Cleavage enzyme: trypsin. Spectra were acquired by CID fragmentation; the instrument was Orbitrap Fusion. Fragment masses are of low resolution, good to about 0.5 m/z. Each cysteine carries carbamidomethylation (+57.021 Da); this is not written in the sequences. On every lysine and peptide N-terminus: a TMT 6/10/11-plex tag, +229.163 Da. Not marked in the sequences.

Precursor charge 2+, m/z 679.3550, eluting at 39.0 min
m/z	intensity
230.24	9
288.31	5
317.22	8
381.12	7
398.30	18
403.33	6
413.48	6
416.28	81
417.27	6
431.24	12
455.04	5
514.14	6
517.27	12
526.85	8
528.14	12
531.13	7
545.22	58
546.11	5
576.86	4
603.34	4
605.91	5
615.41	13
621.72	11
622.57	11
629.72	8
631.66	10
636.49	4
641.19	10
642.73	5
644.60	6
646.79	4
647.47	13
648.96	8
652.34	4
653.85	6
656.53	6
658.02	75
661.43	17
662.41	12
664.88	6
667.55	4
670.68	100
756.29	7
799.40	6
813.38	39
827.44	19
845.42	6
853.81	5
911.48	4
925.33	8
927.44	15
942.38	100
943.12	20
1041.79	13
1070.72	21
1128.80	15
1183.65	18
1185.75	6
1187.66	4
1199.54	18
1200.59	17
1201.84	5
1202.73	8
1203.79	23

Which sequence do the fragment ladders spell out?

The uncharged mass of the precursor at m/z 679.3550 (2+) is 1356.695 Da.

y ions in order from the C-terminus, measured from water plus a proton (19.018):
y2 288.31: +269.29 = maybe L/I + R; order not shown
y3 416.28: +127.97 = Q
y4 531.13: +114.85 = D
y? 813.38: +282.25 = a gap that this step does not resolve
y? 927.44: +114.06 = N
Last y -> MH+ (whole peptide): 430.26 = maybe N + S, after taking off the terminal +229.16; order not shown

b ladder from the N-terminus, baseline proton = 1.007:
b1 317.22: +316.21 = S with the terminal +229.16
b2 431.24: +114.02 = N
b3 545.22: +113.98 = N
b5 756.29: +211.07 = maybe N + P; order not shown
b6 827.44: +71.15 = A
b7 942.38: +114.94 = D
b8 1070.72: +128.34 = Q
b9 1183.65: +112.93 = L/I
From the end of the b ladder to the whole peptide (MH+, less water): 156.04 = R

These singly charged ions give only part of the sequence: SNN[211.07]ADQLR. L stands for leucine or isoleucine, which have the same mass.

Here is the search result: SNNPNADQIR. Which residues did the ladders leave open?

- PN: calculated 211.096, observed 211.07
Its calculated mass is 1356.695 Da, and the precursor gives 1356.695.

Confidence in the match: secure
Fragment ions: 288.31 (y2 +IR), 416.28 (y3 +Q), 531.13 (y4 +D), 813.38 (y7 +PNA), 927.44 (y8 +N), 317.22 (b1 +S), 431.24 (b2 +N), 545.22 (b3 +N), 756.29 (b5 +PN), 827.44 (b6 +A), 942.38 (b7 +D), 1070.72 (b8 +Q), 1183.65 (b9 +I), 528.14 (b3-NH3), 925.33 (b7-NH3), 403.33 (a2), 517.27 (a3), 799.40 (a6), 398.30 (y3-H2O or y7-H2O^2+), 670.68 (p-H2O^2+), 417.27 (y3 iso1), 546.11 (b3 iso1)